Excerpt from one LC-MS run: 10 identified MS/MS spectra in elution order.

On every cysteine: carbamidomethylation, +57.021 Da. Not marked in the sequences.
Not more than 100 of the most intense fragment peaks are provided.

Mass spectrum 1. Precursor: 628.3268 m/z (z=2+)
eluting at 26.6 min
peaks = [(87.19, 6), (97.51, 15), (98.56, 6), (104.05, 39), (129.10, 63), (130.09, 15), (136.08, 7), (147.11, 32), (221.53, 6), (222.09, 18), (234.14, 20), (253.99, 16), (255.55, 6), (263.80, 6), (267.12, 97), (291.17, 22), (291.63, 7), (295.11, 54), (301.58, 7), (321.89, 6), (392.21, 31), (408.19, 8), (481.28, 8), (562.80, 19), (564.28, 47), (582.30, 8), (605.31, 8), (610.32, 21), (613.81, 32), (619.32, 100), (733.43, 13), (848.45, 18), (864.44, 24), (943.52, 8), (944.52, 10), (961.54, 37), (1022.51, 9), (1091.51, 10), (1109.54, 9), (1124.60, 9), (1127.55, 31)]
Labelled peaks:
immonium M: 104.05
y1-H2O+: 129.10
y1-NH3+: 130.09
immonium Y: 136.08
y1+: 147.11
y2+: 234.14
a2+: 267.12
y3+: 291.17
b2+: 295.11
y4+: 392.21
b3+: 408.19
y9++: 481.28
y10++: 562.80
parent-H2O++: 619.32
y7+: 733.43
y8+: 848.45
b7+: 864.44
y9-NH3+: 944.52
y9+: 961.54
b9+: 1022.51
b10+: 1109.54
y10+: 1124.60
Hits:
#1 MYIDRGKTGSK (99%)

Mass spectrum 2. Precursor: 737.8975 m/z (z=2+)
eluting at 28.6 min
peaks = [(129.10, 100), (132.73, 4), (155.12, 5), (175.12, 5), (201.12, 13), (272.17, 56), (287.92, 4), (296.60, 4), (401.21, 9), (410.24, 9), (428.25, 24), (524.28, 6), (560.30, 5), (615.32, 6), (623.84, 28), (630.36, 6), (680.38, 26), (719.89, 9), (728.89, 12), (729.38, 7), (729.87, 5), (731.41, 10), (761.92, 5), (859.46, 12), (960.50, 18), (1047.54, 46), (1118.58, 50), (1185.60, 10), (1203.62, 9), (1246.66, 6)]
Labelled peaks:
y1+: 175.12
a2+: 201.12
y2+: 272.17
y3+: 401.21
b4-H2O+: 410.24
b4+: 428.25
y9++: 524.28
y11-NH3++: 615.32
y11++: 623.84
y5+: 630.36
y12++: 680.38
parent-H2O++: 728.89
parent-NH3++: 729.38
y6+: 731.41
y7+: 859.46
y8+: 960.50
y9+: 1047.54
y10+: 1118.58
b11-H2O+: 1185.60
b11+: 1203.62
y11+: 1246.66
Hits:
#1 DLKASTQTTKEPR (99%)

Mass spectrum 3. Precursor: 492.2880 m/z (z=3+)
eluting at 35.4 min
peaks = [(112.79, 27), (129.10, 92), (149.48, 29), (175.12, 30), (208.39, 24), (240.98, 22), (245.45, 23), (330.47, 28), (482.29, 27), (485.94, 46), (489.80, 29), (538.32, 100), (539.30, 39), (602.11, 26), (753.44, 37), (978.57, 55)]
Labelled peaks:
y1+: 175.12
y8++: 489.80
y9++: 538.32
y4+: 539.30
y6+: 753.44
y8+: 978.57
Hits:
#1 [Acetyl]-SAKAPPKTLHQVR (90%)

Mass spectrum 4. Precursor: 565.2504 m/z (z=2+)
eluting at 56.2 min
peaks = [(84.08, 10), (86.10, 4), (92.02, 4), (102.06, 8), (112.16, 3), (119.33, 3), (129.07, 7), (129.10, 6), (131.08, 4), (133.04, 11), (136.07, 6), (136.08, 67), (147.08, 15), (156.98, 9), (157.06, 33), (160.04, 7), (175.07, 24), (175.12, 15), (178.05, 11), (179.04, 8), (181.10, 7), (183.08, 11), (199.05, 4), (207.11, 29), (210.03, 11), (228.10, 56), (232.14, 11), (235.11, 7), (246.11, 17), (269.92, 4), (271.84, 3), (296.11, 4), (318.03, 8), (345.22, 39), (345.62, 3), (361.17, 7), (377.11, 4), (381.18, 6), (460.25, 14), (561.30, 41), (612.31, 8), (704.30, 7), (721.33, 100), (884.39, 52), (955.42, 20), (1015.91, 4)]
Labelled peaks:
immonium L/I: 86.10
immonium C(cam): 133.04
immonium Y: 136.08
a2+: 147.08
b2-H2O+: 157.06
b2+: 175.07
y1+: 175.12
internal-AY-CO: 207.11
b3-H2O+: 228.10
y2+: 232.14
internal-AY: 235.11
b3+: 246.11
y3+: 345.22
y6++: 361.17
internal-CTD: 377.11
y4+: 460.25
y5+: 561.30
y6-NH3+: 704.30
y6+: 721.33
y7+: 884.39
y8+: 955.42
Hits:
#1 SSAYCTDLGR (99%)

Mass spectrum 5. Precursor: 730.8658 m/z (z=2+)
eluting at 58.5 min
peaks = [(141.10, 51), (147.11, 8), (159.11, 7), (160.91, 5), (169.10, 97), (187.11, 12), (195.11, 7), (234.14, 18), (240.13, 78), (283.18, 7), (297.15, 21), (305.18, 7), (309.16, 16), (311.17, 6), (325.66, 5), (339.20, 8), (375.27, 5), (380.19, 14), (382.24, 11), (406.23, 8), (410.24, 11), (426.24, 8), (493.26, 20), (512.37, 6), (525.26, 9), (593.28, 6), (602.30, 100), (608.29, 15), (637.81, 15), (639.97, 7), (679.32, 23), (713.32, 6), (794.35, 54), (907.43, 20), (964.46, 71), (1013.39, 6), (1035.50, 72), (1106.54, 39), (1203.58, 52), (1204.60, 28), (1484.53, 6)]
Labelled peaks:
y1+: 147.11
a2+: 159.11
b2-H2O+: 169.10
b2+: 187.11
y2+: 234.14
b3-H2O+: 240.13
internal-PAAG: 297.15
y3+: 305.18
internal-APAA: 311.17
y4+: 406.23
b5+: 426.24
y5+: 493.26
internal-PAAGID: 525.26
y13-H2O++: 593.28
y13++: 602.30
y6+: 608.29
y14++: 637.81
y7+: 679.32
y8+: 794.35
y9+: 907.43
y10+: 964.46
y11+: 1035.50
y12+: 1106.54
y13+: 1203.58
Hits:
#1 VSAPAAGIDADSTASK (99%)

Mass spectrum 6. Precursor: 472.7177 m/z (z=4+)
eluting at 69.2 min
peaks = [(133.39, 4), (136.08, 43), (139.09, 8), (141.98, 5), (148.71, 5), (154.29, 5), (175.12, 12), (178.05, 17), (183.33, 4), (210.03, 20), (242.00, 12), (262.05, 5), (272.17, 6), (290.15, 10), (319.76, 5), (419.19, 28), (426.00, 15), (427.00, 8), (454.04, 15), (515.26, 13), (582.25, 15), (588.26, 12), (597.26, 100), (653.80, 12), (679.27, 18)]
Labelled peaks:
immonium Y: 136.08
y1+: 175.12
y2+: 290.15
y3+: 419.19
y4+: 582.25
b10-H2O++: 588.26
b10++: 597.26
b11++: 653.80
b5+: 679.27
Hits:
#1 ERYDDVRSGDIYEDR (90%)

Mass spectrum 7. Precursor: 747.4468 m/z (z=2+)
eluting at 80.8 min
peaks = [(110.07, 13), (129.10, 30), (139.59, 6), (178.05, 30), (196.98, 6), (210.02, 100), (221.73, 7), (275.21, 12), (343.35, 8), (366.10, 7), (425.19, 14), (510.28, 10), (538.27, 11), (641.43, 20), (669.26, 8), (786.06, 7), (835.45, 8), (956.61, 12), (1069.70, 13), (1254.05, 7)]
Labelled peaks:
immonium H: 110.07
a2+: 129.10
y2+: 275.21
b4+: 425.19
a5+: 510.28
b5+: 538.27
y6+: 641.43
b8-H2O+: 835.45
y9+: 956.61
y10+: 1069.70
Hits:
#1 VGMHITTIPIGVKK (90%)

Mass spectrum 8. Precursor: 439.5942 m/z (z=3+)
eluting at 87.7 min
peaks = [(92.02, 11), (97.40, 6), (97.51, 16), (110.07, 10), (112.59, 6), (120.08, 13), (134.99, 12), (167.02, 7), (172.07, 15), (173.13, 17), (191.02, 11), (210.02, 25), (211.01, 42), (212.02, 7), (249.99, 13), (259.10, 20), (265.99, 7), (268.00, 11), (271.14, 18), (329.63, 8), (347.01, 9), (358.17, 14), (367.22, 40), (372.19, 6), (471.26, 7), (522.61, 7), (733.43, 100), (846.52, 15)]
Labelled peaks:
immonium F: 120.08
internal-GN: 172.07
a2+: 173.13
internal-SGN: 259.10
internal-GNV: 271.14
internal-SGNV: 358.17
y6++: 367.22
b4+: 372.19
b5+: 471.26
y6+: 733.43
y7+: 846.52
Hits:
#1 LSGNVIPFVKSR (90%)

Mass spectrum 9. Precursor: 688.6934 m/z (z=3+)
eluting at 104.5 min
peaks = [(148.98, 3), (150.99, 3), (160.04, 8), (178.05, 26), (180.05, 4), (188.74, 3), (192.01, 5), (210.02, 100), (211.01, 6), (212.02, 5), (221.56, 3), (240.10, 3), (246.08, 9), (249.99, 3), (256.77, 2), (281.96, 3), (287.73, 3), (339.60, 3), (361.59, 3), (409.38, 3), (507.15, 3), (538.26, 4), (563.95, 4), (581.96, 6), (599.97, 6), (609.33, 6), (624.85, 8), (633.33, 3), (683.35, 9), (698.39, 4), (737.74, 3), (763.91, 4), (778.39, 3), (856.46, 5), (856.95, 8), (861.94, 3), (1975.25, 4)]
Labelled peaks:
b2+: 240.10
y10-NH3++: 633.33
y11++: 698.39
y12++: 763.91
y14++: 856.46
y14++ M+1: 856.95
Hits:
#1 [Gln->pyro-Glu]-QQLNAMLEEERLPPRTR (90%)

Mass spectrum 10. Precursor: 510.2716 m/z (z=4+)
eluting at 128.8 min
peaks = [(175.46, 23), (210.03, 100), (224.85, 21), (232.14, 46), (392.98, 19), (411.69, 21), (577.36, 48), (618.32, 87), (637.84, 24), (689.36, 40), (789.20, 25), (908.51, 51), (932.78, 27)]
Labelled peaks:
y2+: 232.14
b5+: 577.36
y6+: 618.32
y7+: 689.36
b8+: 908.51
Hits:
#1 RGHLLPSFPMNVASAIDGR (90%)

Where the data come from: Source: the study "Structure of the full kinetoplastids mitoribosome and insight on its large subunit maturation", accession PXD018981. The study's record names Leishmania tarentolae and Trypanosoma cruzi cruzi. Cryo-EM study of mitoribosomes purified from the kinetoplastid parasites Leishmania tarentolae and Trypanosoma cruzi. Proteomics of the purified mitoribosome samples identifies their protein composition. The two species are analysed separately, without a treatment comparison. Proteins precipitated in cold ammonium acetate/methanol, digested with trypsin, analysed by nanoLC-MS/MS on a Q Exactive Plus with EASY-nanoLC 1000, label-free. Digestion protease: trypsin.